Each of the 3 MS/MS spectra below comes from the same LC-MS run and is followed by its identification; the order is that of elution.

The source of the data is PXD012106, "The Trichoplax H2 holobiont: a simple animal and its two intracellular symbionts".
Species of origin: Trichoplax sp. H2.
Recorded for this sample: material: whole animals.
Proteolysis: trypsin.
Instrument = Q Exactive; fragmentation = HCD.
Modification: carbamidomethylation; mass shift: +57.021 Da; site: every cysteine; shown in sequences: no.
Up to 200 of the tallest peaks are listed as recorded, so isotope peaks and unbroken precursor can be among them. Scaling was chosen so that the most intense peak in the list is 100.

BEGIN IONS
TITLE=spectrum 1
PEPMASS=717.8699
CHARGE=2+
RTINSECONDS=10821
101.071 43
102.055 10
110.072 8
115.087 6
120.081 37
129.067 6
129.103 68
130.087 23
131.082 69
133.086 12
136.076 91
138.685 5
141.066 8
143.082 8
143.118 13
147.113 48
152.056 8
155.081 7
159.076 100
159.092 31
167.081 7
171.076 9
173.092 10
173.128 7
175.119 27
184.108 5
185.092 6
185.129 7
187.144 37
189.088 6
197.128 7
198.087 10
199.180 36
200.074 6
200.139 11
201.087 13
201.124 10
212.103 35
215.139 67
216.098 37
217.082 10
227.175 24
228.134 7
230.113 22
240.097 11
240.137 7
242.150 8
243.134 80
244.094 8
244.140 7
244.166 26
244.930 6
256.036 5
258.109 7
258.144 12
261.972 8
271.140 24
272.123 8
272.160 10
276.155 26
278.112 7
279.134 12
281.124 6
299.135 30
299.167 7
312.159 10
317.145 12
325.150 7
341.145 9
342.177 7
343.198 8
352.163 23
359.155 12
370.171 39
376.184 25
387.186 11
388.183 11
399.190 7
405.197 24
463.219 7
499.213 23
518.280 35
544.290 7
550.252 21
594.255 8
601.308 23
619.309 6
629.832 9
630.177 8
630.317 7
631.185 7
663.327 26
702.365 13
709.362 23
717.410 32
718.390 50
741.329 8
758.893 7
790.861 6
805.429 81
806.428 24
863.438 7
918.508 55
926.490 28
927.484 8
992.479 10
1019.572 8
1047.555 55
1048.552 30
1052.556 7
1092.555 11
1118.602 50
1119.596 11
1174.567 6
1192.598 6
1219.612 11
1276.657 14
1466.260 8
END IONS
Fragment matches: 159.08 b2 | 805.43 y7 | 243.13 internal-EI | 131.08 a2 | 129.10 y1-H2O | 215.14 internal-EI-CO | 918.51 y8 | 1047.56 y9 | 1118.60 y10 | 147.11 y1 | 101.07 internal-AG-CO | 370.17 b5-H2O | 216.10 b3 | 199.18 internal-II-CO | 518.28 y4 | 212.10 internal-AGT-H2O | 299.14 b4-H2O | 1048.55 y9 isotope | 276.16 y2 | 405.20 y3 | 806.43 y7 isotope | 227.18 internal-II | 130.09 y1-NH3 | 709.36 precursor-NH3++ | 499.21 b6-H2O | 230.11 internal-AGT | 1276.66 y12 | 201.09 internal-AE | 359.16 internal-GTAE | 317.15 b4 | 258.14 y2-H2O | 388.18 b5 | 1119.60 y10 isotope | 387.19 y3-H2O | 102.06 E immonium | 201.12 internal-IS | 198.09 b3-H2O | 173.09 internal-TA | 629.83 y12-H2O++ | 141.07 b2-H2O | 630.32 b7 | 173.13 internal-IS-CO | 155.08 internal-TA-H2O | 129.07 internal-AG
Best hit: SAGTAEISSIIEEK, almost certain
Molecular formula: C60H103N15O25 | Calculated mass: 1433.7250 Da | Mass error: +0.2 ppm | Cleavages seen: 10 of 13

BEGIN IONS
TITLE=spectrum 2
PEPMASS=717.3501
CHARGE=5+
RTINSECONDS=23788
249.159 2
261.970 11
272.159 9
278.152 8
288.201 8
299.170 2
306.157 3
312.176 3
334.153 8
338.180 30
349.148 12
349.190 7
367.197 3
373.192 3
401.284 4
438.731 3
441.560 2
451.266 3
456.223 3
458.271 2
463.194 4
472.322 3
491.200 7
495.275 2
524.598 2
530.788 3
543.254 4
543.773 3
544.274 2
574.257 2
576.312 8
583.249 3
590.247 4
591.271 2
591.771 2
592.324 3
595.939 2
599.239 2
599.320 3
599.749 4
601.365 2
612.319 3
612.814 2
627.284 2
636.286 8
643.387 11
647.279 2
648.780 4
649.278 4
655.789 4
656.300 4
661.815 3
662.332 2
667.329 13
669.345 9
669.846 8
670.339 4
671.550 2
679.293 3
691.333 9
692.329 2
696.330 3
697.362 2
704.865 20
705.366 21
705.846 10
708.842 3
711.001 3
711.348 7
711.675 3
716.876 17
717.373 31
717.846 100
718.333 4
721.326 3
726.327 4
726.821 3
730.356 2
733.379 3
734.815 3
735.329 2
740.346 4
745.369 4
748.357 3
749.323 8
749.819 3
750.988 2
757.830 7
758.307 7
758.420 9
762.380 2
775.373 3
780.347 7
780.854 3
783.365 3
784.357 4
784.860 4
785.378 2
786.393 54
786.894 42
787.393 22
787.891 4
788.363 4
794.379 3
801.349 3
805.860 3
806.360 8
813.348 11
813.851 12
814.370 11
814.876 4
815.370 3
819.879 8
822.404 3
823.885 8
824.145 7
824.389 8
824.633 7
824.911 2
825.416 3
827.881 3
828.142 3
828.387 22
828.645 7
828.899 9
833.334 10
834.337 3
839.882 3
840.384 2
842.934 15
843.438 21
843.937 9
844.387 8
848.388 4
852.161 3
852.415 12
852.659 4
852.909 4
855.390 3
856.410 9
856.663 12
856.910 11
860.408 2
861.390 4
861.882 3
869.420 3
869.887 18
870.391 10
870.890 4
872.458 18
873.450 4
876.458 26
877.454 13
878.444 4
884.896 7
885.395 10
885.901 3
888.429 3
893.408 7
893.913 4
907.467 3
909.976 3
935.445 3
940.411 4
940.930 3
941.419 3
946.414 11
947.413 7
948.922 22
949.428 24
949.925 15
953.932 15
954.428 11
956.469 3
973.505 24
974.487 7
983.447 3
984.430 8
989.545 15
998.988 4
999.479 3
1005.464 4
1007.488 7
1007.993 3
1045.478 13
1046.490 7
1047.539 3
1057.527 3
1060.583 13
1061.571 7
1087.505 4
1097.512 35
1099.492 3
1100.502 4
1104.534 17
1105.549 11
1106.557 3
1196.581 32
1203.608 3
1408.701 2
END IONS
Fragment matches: 786.39 y14++ | 786.89 y14++ isotope | 1097.51 b11-H2O | 876.46 y8 | 949.43 b18++ isotope | 787.39 y14++ 2nd isotope | 948.92 b18++ | 828.39 b16++ isotope | 843.44 y15++ isotope | 705.37 y13++ isotope | 704.87 y13++ | 949.93 b18++ 2nd isotope | 842.93 y15++ | 989.55 y9 | 1060.58 y10 | 877.45 y8 isotope | 349.15 internal-YAN | 885.40 b17++ isotope | 272.16 b3 | 669.35 y12++ | 843.94 y15++ 2nd isotope | 691.33 y6 | 576.31 y5 | 278.15 y2 | 669.85 y12++ isotope | 1007.49 y18++ | 884.90 b17++ | 349.19 y3 | 784.36 b15++ | 1005.46 b19++ | 940.41 b18-NH3++ | 998.99 y18-NH3++ | 787.89 y14++ 3rd isotope | 784.86 b15++ isotope | 983.45 b10-NH3 | 612.32 y11++ | 530.79 y10++ | 1007.99 y18++ isotope | 827.88 b16++ | 885.90 b17++ 2nd isotope | 438.73 y8++ | 734.82 b14++ | 299.17 internal-VQA | 1408.70 y13 | 524.60 y14+++ | 495.28 y9++
Best hit: SAIGEGMTRPDHSEVSNQLYANYAIGKDVQAMK with an M+2 precursor, highly likely
Molecular formula: C152H242N44O52S2 | Calculated mass: 3579.7086 Da | Cleavages seen: 17 of 32

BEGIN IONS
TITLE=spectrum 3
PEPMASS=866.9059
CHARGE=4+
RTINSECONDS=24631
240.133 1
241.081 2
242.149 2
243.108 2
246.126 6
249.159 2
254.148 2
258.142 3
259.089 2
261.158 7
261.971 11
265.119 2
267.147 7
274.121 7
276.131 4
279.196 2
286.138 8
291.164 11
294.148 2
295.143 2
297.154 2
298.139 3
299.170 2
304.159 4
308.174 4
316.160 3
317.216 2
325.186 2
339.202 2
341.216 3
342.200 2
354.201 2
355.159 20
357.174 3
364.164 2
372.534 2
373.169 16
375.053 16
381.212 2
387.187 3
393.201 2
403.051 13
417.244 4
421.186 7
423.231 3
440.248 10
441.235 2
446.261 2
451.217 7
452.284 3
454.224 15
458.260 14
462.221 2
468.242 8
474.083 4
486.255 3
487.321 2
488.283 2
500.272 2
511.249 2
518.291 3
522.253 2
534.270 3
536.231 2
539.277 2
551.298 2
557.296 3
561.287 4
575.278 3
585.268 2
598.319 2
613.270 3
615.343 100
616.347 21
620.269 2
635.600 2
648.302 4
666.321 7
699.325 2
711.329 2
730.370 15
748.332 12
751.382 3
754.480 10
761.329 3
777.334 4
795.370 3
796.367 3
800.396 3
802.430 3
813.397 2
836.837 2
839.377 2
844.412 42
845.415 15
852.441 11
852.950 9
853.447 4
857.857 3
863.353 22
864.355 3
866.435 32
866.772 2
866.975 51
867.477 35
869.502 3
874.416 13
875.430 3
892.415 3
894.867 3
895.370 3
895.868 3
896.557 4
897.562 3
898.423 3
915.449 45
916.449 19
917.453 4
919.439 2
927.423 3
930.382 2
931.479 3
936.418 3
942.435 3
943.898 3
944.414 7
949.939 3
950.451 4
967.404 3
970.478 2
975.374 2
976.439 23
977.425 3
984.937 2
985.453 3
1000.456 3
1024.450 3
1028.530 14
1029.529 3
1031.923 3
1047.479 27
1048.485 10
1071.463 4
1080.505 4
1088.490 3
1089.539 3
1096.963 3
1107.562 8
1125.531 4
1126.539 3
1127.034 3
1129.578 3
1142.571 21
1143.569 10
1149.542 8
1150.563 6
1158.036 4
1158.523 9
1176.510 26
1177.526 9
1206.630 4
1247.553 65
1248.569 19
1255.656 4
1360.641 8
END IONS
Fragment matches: 615.34 y5 | 915.45 y8 | 844.41 y7 | 616.35 y5 isotope | 1142.57 y10 | 916.45 y8 isotope | 730.37 y6 | 845.42 y7 isotope | 1028.53 y9 | 1143.57 y10 isotope | 421.19 internal-CLF | 666.32 b5 | 267.15 a2 | 1255.66 y11 | 417.24 y3 | 648.30 b5-H2O | 304.16 y2 | 1071.46 b8 | 917.45 y8 2nd isotope | 308.17 y5++ | 895.37 b15++ isotope | 894.87 b15++ | 795.37 b6-H2O | 518.29 y4 | 796.37 b6-H2O isotope | 898.42 y8-NH3 | 1029.53 y9 isotope | 341.22 internal-LNL | 423.23 b3 | 942.44 b7 | 357.17 y6-NH3++ | 534.27 b4-NH3 | 895.87 b15++ 2nd isotope | 598.32 y5-NH3 | 551.30 b4 | 813.40 b6 | 441.24 internal-PTIE | 836.84 b14-NH3++ | 299.17 y5-H2O++ | 500.27 y4-H2O | 295.14 b2 | 488.28 internal-LFLN
Best hit: FFKQDFEENGSMDNVCLFLNLANDPTIER with an M+1 precursor, highly likely; else FFKQDFEEN[Deamidated]GSMDNVCLFLNLANDPTIER, less likely
A deamidated peptide is hard to tell from a heavier isotope of the unmodified one.
Molecular formula: C152H227N39O50S2 | Calculated mass: 3462.5860 Da | Cleavages seen: 18 of 28